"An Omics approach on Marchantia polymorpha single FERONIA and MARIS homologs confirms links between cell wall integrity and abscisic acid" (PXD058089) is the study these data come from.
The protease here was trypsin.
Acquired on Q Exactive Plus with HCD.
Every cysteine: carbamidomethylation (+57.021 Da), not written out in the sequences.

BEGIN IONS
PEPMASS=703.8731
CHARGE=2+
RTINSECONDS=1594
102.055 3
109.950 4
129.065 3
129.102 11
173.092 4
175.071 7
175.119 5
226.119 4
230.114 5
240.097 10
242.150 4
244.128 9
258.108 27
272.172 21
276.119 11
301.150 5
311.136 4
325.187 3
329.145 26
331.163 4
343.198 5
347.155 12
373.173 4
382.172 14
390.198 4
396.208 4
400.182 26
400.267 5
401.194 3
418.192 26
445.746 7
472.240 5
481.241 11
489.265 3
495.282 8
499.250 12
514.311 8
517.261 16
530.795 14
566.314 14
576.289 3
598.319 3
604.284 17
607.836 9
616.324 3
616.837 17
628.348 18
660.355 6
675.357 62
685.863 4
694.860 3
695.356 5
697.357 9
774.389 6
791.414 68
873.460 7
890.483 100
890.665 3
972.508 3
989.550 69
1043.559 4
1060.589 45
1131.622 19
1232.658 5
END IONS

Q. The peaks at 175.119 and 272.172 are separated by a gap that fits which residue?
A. Gap 97.053: proline (P), residue mass 97.053.

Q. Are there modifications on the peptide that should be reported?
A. No modification to report.

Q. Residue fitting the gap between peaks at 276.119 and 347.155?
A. gap=71.036; residue=alanine (A); residue mass=71.037

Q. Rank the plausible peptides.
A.
1) SSTAAVVYNNKPR (confident)

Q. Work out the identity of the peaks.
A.
890.483	y7
989.550	y8
791.414	y6
1060.589	y9
258.108	b3-H2O
400.182	b5-H2O
418.192	b5
329.145	b4-H2O
272.172	y2
1131.622	y10
628.348	y5
616.837	y11++
517.261	b6
530.795	y9++
566.314	y10++
347.155	b4
499.250	b6-H2O
276.119	b3
244.128	int TAA
607.836	y11-H2O++
495.282	y8++
514.311	y4
445.746	y7++
873.460	y7-NH3
175.071	b2
660.355	y12++
774.389	y6-NH3
1232.658	y11
400.267	y3
175.119	y1
695.356	prec-NH3++
343.198	int TAAV
396.208	y6++
390.198	a5
242.150	int AAV
173.092	int TA
226.119	int TAA-H2O
1043.559	y9-NH3
331.163	int STAA
616.324	b7
598.319	b7-H2O
489.265	a6
694.860	prec-H2O++

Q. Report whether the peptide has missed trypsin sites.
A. No, none.

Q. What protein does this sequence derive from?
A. NAD-dependent epimerase/dehydratase domain-containing protein (AXG93_402s1490, A0A176WF21), residues 129 to 141.

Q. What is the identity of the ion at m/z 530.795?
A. mz=530.795; ion=y9++; description=the last 9 residues (AVVYNNKPR), charge 2+